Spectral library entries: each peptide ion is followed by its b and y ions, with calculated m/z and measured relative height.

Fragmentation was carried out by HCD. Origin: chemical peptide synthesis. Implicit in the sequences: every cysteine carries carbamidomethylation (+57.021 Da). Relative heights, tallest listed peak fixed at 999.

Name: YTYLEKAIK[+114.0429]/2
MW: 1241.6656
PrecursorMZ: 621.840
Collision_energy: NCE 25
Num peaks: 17
261.156 669 y1
265.118 519 b2
374.240 140 y2
428.182 150 b3
445.277 70 y3
489.785 330 y7++
540.308 140 y8++
541.266 70 b4
573.372 160 y4
670.308 60 b5
702.414 480 y5
798.403 30 b6
815.499 480 y6
869.440 190 b7
978.562 999 y7
982.524 509 b8
1079.609 150 y8

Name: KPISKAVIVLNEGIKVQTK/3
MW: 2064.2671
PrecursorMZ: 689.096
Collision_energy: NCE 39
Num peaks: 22
147.113 999 y1
226.155 333 b2
248.160 291 y2
339.239 333 b3
362.739 167 b7++
376.219 208 y3
419.281 83 b8++
426.271 333 b4
451.769 83 y8++
475.287 500 y4
508.790 83 y9++
554.366 83 b5
603.382 541 y5
625.403 208 b6
724.472 458 b7
773.488 333 y7
837.556 208 b8
902.531 125 y8
936.624 167 b9
1016.573 291 y9
1129.658 167 y10
1341.810 125 y12

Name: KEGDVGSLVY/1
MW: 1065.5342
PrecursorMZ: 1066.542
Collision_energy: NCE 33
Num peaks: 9
258.145 150 b2
281.150 50 y2
315.166 110 b3
430.193 509 b4
529.262 659 b5
586.283 160 b6
673.315 380 b7
786.399 909 b8
885.468 999 b9

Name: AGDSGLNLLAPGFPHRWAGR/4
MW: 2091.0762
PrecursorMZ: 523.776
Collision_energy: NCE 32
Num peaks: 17
129.066 30 b2
175.119 40 y1
244.093 10 b3
388.146 20 b5
394.209 200 y10+++
440.238 90 y7++
501.230 20 b6
513.773 40 y8++
542.283 150 y9++
590.810 999 y10++
615.273 90 b7
626.328 549 y11++
682.870 200 y12++
728.357 170 b8
739.412 60 y13++
796.434 40 y14++
841.441 30 b9

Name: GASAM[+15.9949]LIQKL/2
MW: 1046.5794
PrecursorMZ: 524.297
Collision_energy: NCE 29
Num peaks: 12
129.066 490 b2
216.098 260 b3
260.197 999 y2
388.255 490 y3
501.340 480 y4
547.254 320 b6
614.424 500 y5
660.339 390 b7
761.459 729 y6
788.397 260 b8
832.496 490 y7
919.528 679 y8